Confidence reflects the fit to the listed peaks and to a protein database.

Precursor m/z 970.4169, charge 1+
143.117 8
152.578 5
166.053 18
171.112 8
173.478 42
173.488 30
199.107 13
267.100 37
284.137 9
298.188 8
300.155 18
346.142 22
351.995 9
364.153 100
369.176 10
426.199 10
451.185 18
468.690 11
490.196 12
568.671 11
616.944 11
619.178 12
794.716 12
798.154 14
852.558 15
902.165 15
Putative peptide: GLEYGSPTM[Oxidation]
Match probability: 0.99
Modified residues: oxidation on M9
Chemical formula: C41H63N9O16S
Calculated monoisotopic mass: 969.4113 Da
Error: -1.8 ppm
Backbone bonds with an ion: 6 of 8
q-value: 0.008
From protein: Protein chibby homolog 1 (CBY1, Q9Y3M2)
Protein's organism: Homo sapiens
Observed mass: 969.410 Da
Stretches of unproven order: G1-L2, Y4-G5
Annotation: a2 (143.117), y1 (166.053), b2 (171.112), int(PT) (199.107), y2 (267.100), b3 (300.155), y3-18 (346.142), y3 (364.153), y4 (451.185), y5-18 (490.196)

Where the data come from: The origin of the sample is Homo sapiens. Recorded for this sample: run type: fraction series; strain: SK-N-MC expressing HLA-A*02:01; material: cells; health: Ewing sarcoma; treatment: untreated; extract: HLA class I peptides (bb7.2 immunoprecipitation); fraction: 5. Which protease was used? None; the peptides were measured undigested. The data come from Orbitrap Fusion.